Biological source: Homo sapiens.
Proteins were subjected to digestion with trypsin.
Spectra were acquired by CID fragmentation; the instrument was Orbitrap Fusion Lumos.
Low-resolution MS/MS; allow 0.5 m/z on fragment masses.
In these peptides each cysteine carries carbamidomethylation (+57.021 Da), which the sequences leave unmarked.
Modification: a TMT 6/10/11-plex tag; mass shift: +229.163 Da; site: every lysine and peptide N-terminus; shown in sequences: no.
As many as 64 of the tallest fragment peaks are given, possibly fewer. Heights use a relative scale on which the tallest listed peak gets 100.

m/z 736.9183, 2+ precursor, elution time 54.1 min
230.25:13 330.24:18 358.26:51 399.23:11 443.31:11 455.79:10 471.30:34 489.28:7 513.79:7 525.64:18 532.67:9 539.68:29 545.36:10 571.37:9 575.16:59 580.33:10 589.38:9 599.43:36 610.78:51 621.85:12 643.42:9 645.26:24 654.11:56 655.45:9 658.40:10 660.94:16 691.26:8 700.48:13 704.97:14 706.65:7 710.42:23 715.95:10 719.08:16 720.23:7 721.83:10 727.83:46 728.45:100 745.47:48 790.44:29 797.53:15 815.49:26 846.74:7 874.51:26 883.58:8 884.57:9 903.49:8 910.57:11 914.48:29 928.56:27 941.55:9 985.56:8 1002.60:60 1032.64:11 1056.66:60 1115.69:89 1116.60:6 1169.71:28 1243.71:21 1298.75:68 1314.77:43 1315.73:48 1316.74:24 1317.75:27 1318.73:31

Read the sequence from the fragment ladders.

Precursor: m/z 736.9183; charge: 2+; neutral mass: 1471.822 Da.

The y-ion series, read from the C-terminus, with a start of 19.018 (water plus a proton):
y(n) 545.36: +526.34 = residues left unassigned
y(n) 658.40: +113.04 = L/I
y(n) 745.47: +87.07 = S
y(n) 874.51: +129.04 = E
y(n) 1002.60: +128.09 = Q
y(n) 1115.69: +113.09 = L/I
Subtract the last y ion from the whole peptide (MH+): 357.14 = Q with the terminal +229.16

Beginning at a proton (1.007), read the b ions from the N-terminus:
b1 358.26: +357.25 = Q with the terminal +229.16
b2 471.30: +113.04 = L/I
b3 599.43: +128.13 = Q
b5 815.49: +216.06 = maybe D + T, or E + S; order not shown
b6 928.56: +113.07 = L/I
b7 1056.66: +128.10 = Q
b8 1169.71: +113.05 = L/I
b9 1298.75: +129.04 = E
Final b -> MH+ less water: 156.07 = R

Spectrum assigned to QLQESLQIER (calc. 1471.820 Da). The steps do not tell L from I, so the letters chosen there are not shown by the ladders.

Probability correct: 99%
Labelled peaks: 330.24: a1+ | 358.26: b1+ | 399.23: y3-H2O+ | 443.31: a2+ | 471.30: b2+ | 545.36: y4+ | 571.37: a3+ | 599.43: b3+ | 658.40: y5+ | 700.48: a4+ | 710.42: b4-H2O+ | 727.83: precursor-H2O++ | 745.47: y6+ | 797.53: b5-H2O+ | 815.49: b5+ | 874.51: y7+ | 910.57: b6-H2O+ | 928.56: b6+ | 985.56: y8-NH3+ | 1002.60: y8+ | 1056.66: b7+ | 1115.69: y9+ | 1116.60: y9+ M+1 | 1169.71: b8+ | 1298.75: b9+